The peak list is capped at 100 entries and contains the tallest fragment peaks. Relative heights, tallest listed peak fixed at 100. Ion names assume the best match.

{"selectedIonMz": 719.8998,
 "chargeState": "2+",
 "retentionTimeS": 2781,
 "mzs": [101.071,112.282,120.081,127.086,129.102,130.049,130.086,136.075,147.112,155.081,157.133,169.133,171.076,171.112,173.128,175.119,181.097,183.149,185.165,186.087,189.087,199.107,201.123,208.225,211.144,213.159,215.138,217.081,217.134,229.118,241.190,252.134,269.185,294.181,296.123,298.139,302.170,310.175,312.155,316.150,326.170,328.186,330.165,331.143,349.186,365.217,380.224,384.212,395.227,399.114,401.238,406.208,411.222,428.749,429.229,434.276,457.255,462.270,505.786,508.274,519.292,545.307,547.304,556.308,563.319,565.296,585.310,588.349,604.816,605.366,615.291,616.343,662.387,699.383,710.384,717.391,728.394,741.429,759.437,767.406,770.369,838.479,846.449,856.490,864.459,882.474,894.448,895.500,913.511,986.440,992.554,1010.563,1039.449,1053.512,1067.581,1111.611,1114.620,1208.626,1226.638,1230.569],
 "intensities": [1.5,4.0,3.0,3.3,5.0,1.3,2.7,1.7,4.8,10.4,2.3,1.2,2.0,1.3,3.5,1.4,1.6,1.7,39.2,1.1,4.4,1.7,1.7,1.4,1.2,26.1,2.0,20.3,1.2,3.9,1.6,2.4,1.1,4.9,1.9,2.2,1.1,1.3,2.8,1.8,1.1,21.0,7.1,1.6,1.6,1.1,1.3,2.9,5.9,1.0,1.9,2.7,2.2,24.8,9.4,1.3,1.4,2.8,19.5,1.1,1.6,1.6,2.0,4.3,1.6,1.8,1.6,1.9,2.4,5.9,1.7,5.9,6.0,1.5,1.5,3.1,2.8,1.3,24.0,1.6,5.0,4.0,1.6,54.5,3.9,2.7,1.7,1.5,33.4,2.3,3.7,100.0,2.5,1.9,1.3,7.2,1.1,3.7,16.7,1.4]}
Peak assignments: 147.112 is y1 +K | 294.181 is y2 +F | 395.227 is y3 +T | 605.366 is y5 +PI | 662.387 is y6 +G | 759.437 is y7 +P | 380.224 is y7^2 | 856.490 is y8 +P | 428.749 is y8^2 | 913.511 is y9 +G | 457.255 is y9^2 | 1010.563 is y10 +P | 505.786 is y10^2 | 1111.611 is y11 +T | 556.308 is y11^2 | 1226.638 is y12 +D | 213.159 is b2 +VL | 328.186 is b3 +D | 429.229 is b4 +T | 129.102 is y1-H2O | 130.086 is y1-NH3 | 741.429 is y7-H2O | 838.479 is y8-H2O | 895.500 is y9-H2O | 992.554 is y10-H2O | 547.304 is y11-H2O^2 | 1208.626 is y12-H2O | 604.816 is y12-H2O^2 | 310.175 is b3-H2O | 411.222 is b4-H2O | 508.274 is b5-H2O | 565.296 is b6-H2O | 185.165 is a2 | 401.238 is a4 | 127.086 is internal PG-CO | 155.081 is internal PG | 171.112 is internal TP-CO | 181.097 is internal TP-H2O | 183.149 is internal PI-CO | 189.087 is internal DT-CO | 199.107 is internal TP | 201.123 is internal LD-CO | 211.144 is internal PI | 215.138 is internal IT | 217.081 is internal DT | 229.118 is internal LD | 252.134 is internal PGP | 312.155 is internal LDT-H2O | 330.165 is internal LDT | 349.186 is internal PGPP | 365.217 is internal PGPI | 406.208 is internal PGPPG | 462.270 is internal PPGPI | 563.319 is internal PPGPIT | 120.081 is Imm-F
Top hit: VLDTPGPPGPITFK (firm, 99%)
Molecular formula: C68H107N15O19
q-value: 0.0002
From protein: Titin (TTN, Q8WZ42)
Position in protein: 29372-29385
Protein's organism: Homo sapiens
Measured neutral mass: 1437.785 Da

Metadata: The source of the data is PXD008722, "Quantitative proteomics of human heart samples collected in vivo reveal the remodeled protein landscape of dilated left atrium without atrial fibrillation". The biological source of the sample is Homo sapiens. Recorded for this sample: material: right atrium biopsy; clinical group: mitral valve regurgitation; fraction: 2. The digestion used trypsin. Acquisition: HCD on Q Exactive.